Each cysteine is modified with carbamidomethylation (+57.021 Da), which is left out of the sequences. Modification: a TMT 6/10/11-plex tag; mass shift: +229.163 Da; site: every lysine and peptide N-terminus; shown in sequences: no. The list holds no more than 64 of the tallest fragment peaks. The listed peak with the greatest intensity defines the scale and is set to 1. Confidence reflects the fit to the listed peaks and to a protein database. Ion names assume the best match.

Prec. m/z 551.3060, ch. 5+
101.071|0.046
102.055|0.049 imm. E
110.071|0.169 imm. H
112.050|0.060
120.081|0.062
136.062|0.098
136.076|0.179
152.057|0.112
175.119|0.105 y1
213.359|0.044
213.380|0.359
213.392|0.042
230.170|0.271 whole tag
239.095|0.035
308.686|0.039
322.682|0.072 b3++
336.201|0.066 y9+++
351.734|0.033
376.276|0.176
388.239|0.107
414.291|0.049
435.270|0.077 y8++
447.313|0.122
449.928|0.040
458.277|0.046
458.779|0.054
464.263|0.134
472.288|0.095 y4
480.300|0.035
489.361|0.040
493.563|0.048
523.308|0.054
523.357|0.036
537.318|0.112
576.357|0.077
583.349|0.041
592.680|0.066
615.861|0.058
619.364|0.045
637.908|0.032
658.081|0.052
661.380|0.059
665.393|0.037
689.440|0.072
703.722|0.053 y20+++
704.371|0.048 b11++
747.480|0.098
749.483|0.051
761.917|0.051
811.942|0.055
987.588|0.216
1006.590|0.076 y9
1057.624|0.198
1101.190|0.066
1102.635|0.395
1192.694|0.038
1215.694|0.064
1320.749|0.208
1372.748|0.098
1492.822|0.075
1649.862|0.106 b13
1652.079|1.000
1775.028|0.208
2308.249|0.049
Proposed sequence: REEPPRMPGGALEPHAGLRPLSR
Chance of being right: 90%
Molecular formula: C116[13C]4H199N38[15N]O33S | Matched intensity: 18% | Backbone bonds with an ion: 7 of 22 | Protein match: Protein FAM83H (FAM83H, Q6ZRV2) | Protein positions: 356-378 | Neutral mass: 2751.494 Da | Residues whose order the peaks leave open: R1-E3, P4-A11, L12-E13, A16-R19, P20-S22

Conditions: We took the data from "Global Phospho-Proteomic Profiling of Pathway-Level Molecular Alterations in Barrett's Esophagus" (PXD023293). The sample was prepared from Homo sapiens. Sample details: material: esophageal biopsy; multiplexed: Barrett's esophagus, paired adjacent normal and non-Barrett's control biopsies. Digested with trypsin. Measured on Q Exactive HF-X. Processing: isotope clusters collapsed and converted to charge 1; other peaks left as measured.